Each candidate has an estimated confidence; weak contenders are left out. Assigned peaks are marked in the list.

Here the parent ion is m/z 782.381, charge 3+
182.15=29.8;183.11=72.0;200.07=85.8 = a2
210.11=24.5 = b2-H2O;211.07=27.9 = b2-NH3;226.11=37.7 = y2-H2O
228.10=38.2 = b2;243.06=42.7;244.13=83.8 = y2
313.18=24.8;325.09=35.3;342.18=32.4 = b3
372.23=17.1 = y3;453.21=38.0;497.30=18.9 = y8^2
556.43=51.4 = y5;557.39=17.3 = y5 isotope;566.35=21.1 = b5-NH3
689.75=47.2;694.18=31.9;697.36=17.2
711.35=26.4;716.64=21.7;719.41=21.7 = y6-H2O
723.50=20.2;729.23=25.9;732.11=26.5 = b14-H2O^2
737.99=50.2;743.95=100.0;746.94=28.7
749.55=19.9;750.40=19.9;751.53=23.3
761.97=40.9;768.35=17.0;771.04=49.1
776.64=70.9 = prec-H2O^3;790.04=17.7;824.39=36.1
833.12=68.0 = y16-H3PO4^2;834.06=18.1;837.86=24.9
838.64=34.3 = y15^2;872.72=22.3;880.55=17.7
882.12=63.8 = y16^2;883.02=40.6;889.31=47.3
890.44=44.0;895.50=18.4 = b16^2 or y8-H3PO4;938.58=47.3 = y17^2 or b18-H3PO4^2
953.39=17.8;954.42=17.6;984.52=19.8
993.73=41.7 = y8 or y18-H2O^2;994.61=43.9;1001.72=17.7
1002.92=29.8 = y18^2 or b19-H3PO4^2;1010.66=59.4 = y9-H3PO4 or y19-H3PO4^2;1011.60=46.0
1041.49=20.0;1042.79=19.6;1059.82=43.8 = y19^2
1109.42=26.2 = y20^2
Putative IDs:
#1 QVNQISGAHNTSDKQT(+79.97)PSKPK | about even
#2 QVNQISGAHNTSDKQTPS(+79.97)KPK | less likely
#3 QVNQISGAHNTS(+79.97)DKQTPSKPK | less likely
The doubt is over which residue is modified.
Protein match: Denticleless protein homolog (DTL, Q9NZJ0) | Protein positions: 181-201 | Organism: Homo sapiens

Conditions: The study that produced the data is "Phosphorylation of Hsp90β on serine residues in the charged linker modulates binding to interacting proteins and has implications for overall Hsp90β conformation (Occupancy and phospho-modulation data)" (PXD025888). The specimen is from Homo sapiens. Acquisition instrument: Orbitrap Fusion. Low-resolution MS/MS; allow 0.5 m/z on fragment masses.